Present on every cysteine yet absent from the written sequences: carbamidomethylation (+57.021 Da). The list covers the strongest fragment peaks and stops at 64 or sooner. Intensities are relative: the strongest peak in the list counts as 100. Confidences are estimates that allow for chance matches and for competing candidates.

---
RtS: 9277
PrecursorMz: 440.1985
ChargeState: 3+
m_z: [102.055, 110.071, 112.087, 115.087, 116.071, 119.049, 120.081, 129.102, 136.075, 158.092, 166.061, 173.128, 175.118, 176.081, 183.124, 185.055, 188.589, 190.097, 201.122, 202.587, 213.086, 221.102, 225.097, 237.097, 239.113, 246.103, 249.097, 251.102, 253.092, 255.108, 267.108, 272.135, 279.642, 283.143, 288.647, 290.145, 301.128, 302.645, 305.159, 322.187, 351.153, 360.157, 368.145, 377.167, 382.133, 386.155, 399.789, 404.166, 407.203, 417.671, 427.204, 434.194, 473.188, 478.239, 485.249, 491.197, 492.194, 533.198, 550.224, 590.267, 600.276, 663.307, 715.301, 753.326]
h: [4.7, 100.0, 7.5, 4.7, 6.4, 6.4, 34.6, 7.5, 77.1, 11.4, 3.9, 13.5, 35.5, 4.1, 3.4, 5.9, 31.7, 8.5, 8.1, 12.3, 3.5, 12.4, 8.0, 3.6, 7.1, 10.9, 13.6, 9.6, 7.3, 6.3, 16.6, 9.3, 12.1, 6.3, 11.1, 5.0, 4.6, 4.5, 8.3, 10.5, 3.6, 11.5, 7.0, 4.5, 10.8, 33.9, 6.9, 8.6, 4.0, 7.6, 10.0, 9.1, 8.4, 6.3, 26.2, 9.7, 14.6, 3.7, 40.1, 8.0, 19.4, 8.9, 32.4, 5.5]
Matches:
* HEHSLDDYFR: 99%
Precursor error: -0.1 ppm | Cleavage: one end was not made by the enzyme | Order taken from the database: H1-E2
Assigned peaks: immonium E 102.055; immonium H 110.071; immonium R-NH3 112.087; immonium F 120.081; immonium Y 136.075; y1-NH3 158.092; SL-CO internal 173.128; y1 175.118; SL internal 201.122; b3²⁺ 202.587; HS internal 225.097; b4-H2O²⁺ 237.097; a2 239.113; b4²⁺ 246.103; b2-H2O 249.097; b2 267.108; b5²⁺ 302.645; y2-NH3 305.159; y2 322.187; b6-H2O²⁺ 351.153; b6²⁺ 360.157; b3-H2O 386.155; b3 404.166; b7²⁺ 417.671; precursor-H2O³⁺ 434.194; b4-H2O 473.188; y3 485.249; b4 491.197; y4 600.276; y5 715.301

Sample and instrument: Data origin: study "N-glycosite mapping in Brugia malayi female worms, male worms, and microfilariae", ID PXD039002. Species: Brugia malayi. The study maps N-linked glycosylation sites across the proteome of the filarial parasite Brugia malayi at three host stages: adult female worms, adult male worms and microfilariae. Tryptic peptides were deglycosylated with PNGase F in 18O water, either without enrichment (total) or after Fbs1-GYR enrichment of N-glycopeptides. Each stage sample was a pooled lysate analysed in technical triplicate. Experimental condition: material: whole worms; time: adult male; treatment: PNGase F deglycosylation in 18O water; extract: total tryptic peptides (no enrichment). The proteins were cleaved with trypsin. Tandem mass spectra were obtained on Q Exactive.